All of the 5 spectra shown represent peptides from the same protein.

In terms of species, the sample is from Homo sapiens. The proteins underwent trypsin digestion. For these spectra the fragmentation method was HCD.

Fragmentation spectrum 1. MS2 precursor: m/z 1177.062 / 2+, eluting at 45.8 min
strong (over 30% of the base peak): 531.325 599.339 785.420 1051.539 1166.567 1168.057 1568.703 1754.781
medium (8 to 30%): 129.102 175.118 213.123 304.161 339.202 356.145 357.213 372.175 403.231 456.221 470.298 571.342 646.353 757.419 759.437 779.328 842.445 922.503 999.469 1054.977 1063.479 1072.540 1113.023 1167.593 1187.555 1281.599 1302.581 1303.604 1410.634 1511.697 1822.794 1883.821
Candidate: KVELEWGTEDDEYLDKVER
Confidence in the match: confident
Alternatives: none in contention
What each peak is:
ion	m/z
y1 +R	175.118
y2 +E	304.161
y3 +V	403.231
y4 +K	531.325
y5 +D	646.353
y6 +L	759.437
y7 +Y	922.503
y8 +E	1051.539
y9 +D	1166.567
y10 +D	1281.599
y11 +E	1410.634
y12 +T	1511.697
y13 +G	1568.703
y14 +W	1754.781
y15 +E	1883.821
y17(2+) +EL	1063.479
y18(2+) +V	1113.023
b3 +KVE	357.213
b4 +L	470.298
b5 +E	599.339
b6 +W	785.420
b7 +G	842.445
b9 +TE	1072.540
b10 +D	1187.555
b11 +D	1302.581
b15	1822.794
y17-NH3(2+)	1054.977
b3-H2O	339.202
a5	571.342
a6	757.419
precursor-H2O(2+)	1168.057
int ELE	372.175

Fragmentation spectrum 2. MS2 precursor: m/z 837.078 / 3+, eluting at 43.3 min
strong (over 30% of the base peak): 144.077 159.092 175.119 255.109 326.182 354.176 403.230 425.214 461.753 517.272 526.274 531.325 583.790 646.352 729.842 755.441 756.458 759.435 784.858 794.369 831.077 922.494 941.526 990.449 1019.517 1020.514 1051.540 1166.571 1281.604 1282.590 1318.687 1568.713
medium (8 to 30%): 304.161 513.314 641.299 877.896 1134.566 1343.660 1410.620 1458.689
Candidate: RKVELEWGTEDDEYLDKVER
Confidence in the match: confident
Alternatives: none in contention
What each peak is:
ion	m/z
y1 +R	175.119
y2 +E	304.161
y3 +V	403.230
y4 +K	531.325
y5 +D	646.352
y6 +L	759.435
y7 +Y	922.494
y7(2+)	461.753
y8 +E	1051.540
y8(2+)	526.274
y9 +D	1166.571
y9(2+)	583.790
y10 +D	1281.604
y10(2+)	641.299
y13 +GTE	1568.713
y13(2+)	784.858
y14(2+) +W	877.896
b4	513.314
b6 +LE	755.441
b7 +W	941.526
b11	1343.660
b12 +D	1458.689
b12(2+)	729.842
b13(2+) +E	794.369
y8-H2O(2+)	517.272
y16-NH3(2+)	990.449
precursor-H2O(3+)	831.077
immonium W	159.092

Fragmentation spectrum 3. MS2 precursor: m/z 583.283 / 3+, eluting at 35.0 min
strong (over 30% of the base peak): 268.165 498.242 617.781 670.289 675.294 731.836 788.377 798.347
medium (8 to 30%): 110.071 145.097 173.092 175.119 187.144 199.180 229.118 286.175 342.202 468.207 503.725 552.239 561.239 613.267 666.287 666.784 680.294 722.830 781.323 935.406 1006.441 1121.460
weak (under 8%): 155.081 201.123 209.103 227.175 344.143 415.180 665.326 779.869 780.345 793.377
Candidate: ATIIDLDAHQGN[Deamidated]GHER
Confidence in the match: confident
Alternatives: none in contention
What each peak is:
ion	m/z
y1 +R	175.119
y4 +GHE	498.242
y5 +N[Deamidated]	613.267
y6 +G	670.289
y7 +Q	798.347
y8 +H	935.406
y8(2+)	468.207
y9 +A	1006.441
y9(2+)	503.725
y10 +D	1121.460
y10(2+)	561.239
y11(2+) +L	617.781
y12(2+) +D	675.294
y13(2+) +I	731.836
y14(2+) +I	788.377
b2 +AT	173.092
b3 +I	286.175
y7-NH3	781.323
y10-H2O(2+)	552.239
y12-H2O(2+)	666.287
y12-NH3(2+)	666.784
y13-H2O(2+)	722.830
y14-NH3(2+)	779.869
b2-H2O	155.081
b3-H2O	268.165
a2	145.097
int II-CO	199.180
int ID-CO	201.123
int AH	209.103
int II	227.175
int ID	229.118
int IID	342.202
int DLD	344.143
int DLDA	415.180
immonium H	110.071

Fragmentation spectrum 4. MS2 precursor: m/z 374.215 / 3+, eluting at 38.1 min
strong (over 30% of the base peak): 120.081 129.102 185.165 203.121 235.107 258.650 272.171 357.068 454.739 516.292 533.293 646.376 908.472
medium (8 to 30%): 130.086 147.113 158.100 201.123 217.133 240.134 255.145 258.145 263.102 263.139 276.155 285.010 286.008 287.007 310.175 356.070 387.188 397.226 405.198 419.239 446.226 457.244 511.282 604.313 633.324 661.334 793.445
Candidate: VIN[Deamidated]FLKEEK
Confidence in the match: probable
Alternatives: none in contention
What each peak is:
ion	m/z
y1 +K	147.113
y2 +E	276.155
y3 +E	405.198
y4 +K	533.293
y5 +L	646.376
y6 +F	793.445
y6(2+)	397.226
y7 +N[Deamidated]	908.472
y7(2+)	454.739
y8(2+) +I	511.282
y1-H2O	129.102
y1-NH3	130.086
y2-H2O	258.145
y3-H2O	387.188
y7-NH3(2+)	446.226
b3-H2O	310.175
b4-H2O	457.244
a2	185.165
int N[Deamidated]F-CO	235.107
int N[Deamidated]F	263.102
immonium F	120.081

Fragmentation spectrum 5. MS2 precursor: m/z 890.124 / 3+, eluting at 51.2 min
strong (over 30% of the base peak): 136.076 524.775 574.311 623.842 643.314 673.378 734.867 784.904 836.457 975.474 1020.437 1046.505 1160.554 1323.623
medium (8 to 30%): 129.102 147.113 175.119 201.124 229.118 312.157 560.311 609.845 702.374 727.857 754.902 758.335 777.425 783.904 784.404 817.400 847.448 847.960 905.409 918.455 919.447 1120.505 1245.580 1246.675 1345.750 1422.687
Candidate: KSLQEHLPDVVVYNAGTDILEGDR
Confidence in the match: confident
Alternatives: none in contention
What each peak is:
ion	m/z
y1 +R	175.119
y6	702.374
y7 +D	817.400
y8 +T	918.455
y9 +G	975.474
y10 +A	1046.505
y11 +N	1160.554
y12 +Y	1323.623
y13 +V	1422.687
b7	836.457
b9(2+) +PD	524.775
b10(2+) +V	574.311
b11 +V	1246.675
b11(2+)	623.842
b12 +V	1345.750
b12(2+)	673.378
b13(2+) +Y	754.902
b15(2+) +NA	847.448
int SL	201.124
int DI	229.118
int PDV	312.157
immonium Y	136.076

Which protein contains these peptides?
Histone deacetylase 11 (HDAC11, Q96DB2).

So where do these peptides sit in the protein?
VINFLKEEK (45-53), ATIIDLDAHQGNGHER (175-190), RKVELEWGTEDDEYLDKVER (221-240), KVELEWGTEDDEYLDKVER (222-240), KSLQEHLPDVVVYNAGTDILEGDR (244-267).

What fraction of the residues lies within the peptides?
Coverage by residue: 69 of 347 (20%).